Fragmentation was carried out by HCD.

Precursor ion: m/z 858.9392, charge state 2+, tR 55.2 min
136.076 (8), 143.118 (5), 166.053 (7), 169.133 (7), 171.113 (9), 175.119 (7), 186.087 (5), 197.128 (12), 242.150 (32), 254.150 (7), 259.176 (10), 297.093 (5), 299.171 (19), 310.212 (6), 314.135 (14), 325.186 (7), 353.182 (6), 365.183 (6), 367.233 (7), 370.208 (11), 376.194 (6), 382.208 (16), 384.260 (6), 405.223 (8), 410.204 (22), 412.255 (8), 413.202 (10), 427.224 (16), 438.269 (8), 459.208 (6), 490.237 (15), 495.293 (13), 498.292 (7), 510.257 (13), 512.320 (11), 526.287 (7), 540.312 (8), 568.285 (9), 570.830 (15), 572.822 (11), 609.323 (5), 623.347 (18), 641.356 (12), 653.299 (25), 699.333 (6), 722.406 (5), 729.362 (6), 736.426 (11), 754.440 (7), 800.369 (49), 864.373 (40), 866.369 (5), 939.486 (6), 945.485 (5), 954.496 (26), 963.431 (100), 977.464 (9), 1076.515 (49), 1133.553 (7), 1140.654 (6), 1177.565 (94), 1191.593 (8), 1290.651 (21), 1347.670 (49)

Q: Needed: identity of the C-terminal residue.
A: Arginine, symbol R.

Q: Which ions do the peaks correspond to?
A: 136.076: imm. Y, 143.118: internal GL-CO, 171.113: internal GL, 175.119: y1, 186.087: internal QG, 242.150: b3, 299.171: internal GLQ, 353.182: b4-NH3, 370.208: b4, 376.194: y3, 410.204: b5-NH3, 412.255: internal LQGL, 490.237: y4, 512.320: a6, 540.312: b6, 623.347: b7-H2O, 641.356: b7, 653.299: y5, 729.362: y12-H2O 2+, 754.440: b8, 800.369: y6, 963.431: y7, 1076.515: y8, 1177.565: y9, 1290.651: y10, 1347.670: y11

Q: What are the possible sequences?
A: AGLQGLTIYFYNSNR [very strong, 99%]

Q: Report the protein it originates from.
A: Signal-transducing adaptor protein 2 (STAP2, Q9UGK3), residues 41 to 55.

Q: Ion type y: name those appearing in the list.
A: y1, y3, y4, y5, y6, y7, y8, y9, y10 and y11.

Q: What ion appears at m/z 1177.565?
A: m/z 1177.565: y9, the last 9 residues (TIYFYNSNR), charge 1+.

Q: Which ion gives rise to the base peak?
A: Ion: y7. m/z: 963.431. Corresponds to the last 7 residues (YFYNSNR), charge 1+.